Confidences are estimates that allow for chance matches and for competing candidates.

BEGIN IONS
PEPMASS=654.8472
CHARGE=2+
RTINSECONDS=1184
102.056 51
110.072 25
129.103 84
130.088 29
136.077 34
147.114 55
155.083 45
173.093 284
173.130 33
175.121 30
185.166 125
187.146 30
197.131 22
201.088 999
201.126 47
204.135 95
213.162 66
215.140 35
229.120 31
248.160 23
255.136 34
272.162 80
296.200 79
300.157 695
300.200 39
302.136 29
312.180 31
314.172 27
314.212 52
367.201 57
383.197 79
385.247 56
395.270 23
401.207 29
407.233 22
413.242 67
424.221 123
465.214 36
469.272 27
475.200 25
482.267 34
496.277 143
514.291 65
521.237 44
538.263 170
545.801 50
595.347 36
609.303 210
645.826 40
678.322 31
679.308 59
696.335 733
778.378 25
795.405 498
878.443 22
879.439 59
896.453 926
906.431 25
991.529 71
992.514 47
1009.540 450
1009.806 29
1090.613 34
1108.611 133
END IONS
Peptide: AEVLTVSANGYGK
Assignment confidence: very high, 99%
Molecular formula: C57H93N15O20; Matched intensity: 90%; Bonds covered: 11 of 12; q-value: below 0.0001; Observed mass: 1307.680 Da; Order not fixed by the main ion series: A1-E2
Peak identities: 102.06 imm. E; 129.10 y1-H2O; 130.09 y1-NH3; 136.08 imm. Y; 147.11 y1; 173.09 a2; 173.13 int. TV-CO; 185.17 int. VL-CO; 187.15 int. LT-CO; 197.13 int. LT-H2O; 201.09 b2; 201.13 int. TV; 204.14 y2; 213.16 int. VL; 215.14 int. LT; 229.12 int. EV; 272.16 a3; 296.20 int. VLT-H2O; 300.16 b3; 314.21 int. VLT; 367.20 y3; 385.25 a4; 413.24 b4; 424.22 y4; 496.28 b5-H2O; 514.29 b5; 521.24 y5-NH3; 538.26 y5; 545.80 y11-H2O++; 595.35 b6-H2O; 609.30 y6; 678.32 y7-H2O; 679.31 y7-NH3; 696.34 y7; 778.38 y8-NH3; 795.41 y8; 878.44 y9-H2O; 896.45 y9; 991.53 y10-H2O; 992.51 y10-NH3; 1009.54 y10; 1108.61 y11

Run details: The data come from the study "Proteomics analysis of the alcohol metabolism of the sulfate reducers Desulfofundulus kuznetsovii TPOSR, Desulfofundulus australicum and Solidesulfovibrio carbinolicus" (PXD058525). Conditions of this sample: material: cells; genotype: wild type; treatment: electron donor: ethanol; dose: 20 mM; medium: sulfate basal medium with cobalt and vitamin B12; time: mid-exponential phase. Peptides were produced with trypsin as the protease. Mass spectrometer Orbitrap Exploris 480, fragmentation HCD.